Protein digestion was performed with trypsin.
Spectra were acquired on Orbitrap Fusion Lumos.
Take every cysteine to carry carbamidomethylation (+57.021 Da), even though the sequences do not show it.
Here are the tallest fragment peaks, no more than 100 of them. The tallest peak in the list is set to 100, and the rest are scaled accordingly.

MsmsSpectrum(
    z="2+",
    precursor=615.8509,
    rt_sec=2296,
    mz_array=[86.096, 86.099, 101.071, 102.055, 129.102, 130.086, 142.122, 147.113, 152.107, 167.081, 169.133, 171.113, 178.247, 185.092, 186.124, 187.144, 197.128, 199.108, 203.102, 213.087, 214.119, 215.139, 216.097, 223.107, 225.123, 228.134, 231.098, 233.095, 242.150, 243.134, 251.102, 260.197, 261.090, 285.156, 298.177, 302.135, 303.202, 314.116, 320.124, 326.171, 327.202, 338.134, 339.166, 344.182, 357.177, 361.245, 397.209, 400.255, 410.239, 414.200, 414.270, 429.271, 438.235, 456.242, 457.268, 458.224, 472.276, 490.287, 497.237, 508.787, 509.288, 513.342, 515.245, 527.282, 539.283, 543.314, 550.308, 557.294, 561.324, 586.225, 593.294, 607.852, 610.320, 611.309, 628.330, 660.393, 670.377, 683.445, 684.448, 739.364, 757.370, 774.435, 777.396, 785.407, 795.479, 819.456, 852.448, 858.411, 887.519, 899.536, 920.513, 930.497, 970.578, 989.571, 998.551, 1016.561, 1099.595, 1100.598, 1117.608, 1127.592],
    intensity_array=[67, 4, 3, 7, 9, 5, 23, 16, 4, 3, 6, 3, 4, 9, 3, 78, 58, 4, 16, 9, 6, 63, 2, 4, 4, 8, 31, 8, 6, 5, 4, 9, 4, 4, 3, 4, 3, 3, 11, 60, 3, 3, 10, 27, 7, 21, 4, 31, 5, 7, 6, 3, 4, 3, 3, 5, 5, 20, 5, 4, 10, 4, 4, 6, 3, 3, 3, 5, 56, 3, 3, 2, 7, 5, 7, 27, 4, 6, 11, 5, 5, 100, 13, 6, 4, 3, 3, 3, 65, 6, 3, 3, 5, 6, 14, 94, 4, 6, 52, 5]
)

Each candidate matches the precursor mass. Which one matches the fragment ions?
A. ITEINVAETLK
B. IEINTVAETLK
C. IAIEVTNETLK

A.

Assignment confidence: very strong, 99%
Fragment annotation:
immonium L/I	86.096
immonium E	102.055
y1-H2O+	129.102
y1-NH3+	130.086
y1+	147.113
VA internal	171.113
NV-CO internal	186.124
a2+	187.144
b2-H2O+	197.128
TE-CO internal	203.102
TE-H2O internal	213.087
NV internal	214.119
b2+	215.139
EI-H2O internal	225.123
IN internal	228.134
TE internal	231.098
EI internal	243.134
y2+	260.197
NVA internal	285.156
AET internal	302.135
b3-H2O+	326.171
INV internal	327.202
EIN-H2O internal	339.166
b3+	344.182
EIN internal	357.177
y3+	361.245
NVAE internal	414.200
a4+	429.271
EINV internal	456.242
b4+	457.268
TEIN internal	458.224
y4-H2O+	472.276
y4+	490.287
y9++	508.787
y5-H2O+	543.314
y10-H2O++	550.308
y5+	561.324
y6+	660.393
b6+	670.377
y7+	774.435
b8-H2O+	852.448
y8+	887.519
y9-H2O+	998.551
y9+	1016.561
y10-H2O+	1099.595
y10+	1117.608
Probably co-isolated: EMASQGLIPGVK, 2+, precursor 615.33. Ions: b2+ 261.090, y3+ 303.202, y4+ 400.255, y5+ 513.342, y7+ 683.445